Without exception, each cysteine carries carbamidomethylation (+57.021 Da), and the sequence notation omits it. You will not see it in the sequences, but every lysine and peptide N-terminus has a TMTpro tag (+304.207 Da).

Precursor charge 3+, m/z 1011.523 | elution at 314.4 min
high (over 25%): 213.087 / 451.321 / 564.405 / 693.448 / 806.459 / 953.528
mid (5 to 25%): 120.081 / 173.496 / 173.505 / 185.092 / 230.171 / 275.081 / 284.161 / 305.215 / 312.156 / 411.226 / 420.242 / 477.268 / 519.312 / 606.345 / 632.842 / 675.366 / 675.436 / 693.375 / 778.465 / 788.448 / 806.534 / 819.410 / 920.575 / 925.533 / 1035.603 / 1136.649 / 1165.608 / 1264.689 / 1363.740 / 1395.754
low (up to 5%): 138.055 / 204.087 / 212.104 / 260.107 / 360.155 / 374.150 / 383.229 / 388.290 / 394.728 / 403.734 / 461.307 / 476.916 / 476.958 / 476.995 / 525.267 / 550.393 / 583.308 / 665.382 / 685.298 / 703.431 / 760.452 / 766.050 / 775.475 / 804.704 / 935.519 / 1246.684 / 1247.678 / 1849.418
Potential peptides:
1. DVSSLFPDVVNCMQTDNLELK (99%)
Share of listed intensity explained: 80% | Cleavages seen: 16 of 20 | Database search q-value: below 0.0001 | Source protein: AP-2 complex subunit beta (Ap2b1, Q9DBG3) | Protein positions: 46-66 | Observed mass: 3031.547 Da
Marked peaks:
120.081	immonium F
185.092	int(PD-CO)
213.087	int(PD)
260.107	int(MQ)
275.081	int(NC)
305.215	intact tag
312.156	int(PDV)
360.155	int(FPD)
374.150	int(VNC)
411.226	int(PDVV)
420.242	b1
451.321	y1
519.312	b2
525.267	int(PDVVN)
564.405	y2
606.345	b3
665.382	a4
675.366	b4-H2O
675.436	y3-H2O
685.298	int(PDVVNC)
693.375	b4
693.448	y3
778.465	a5
788.448	b5-H2O
806.459	b5
806.534	y4
920.575	y5
925.533	a6
935.519	b6-H2O
953.528	b6
1035.603	y6
1136.649	y7
1165.608	b8
1247.678	y8-NH3
1363.740	b10
1395.754	y9

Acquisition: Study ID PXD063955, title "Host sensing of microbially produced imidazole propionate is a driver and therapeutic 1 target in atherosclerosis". The sample material stems from Mus musculus. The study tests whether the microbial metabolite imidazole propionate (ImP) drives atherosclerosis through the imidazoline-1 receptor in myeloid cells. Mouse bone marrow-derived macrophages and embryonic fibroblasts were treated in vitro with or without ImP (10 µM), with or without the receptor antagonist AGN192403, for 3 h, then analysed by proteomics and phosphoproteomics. Peptides were generated by digestion with trypsin. Spectra were recorded on Orbitrap Fusion using HCD fragmentation.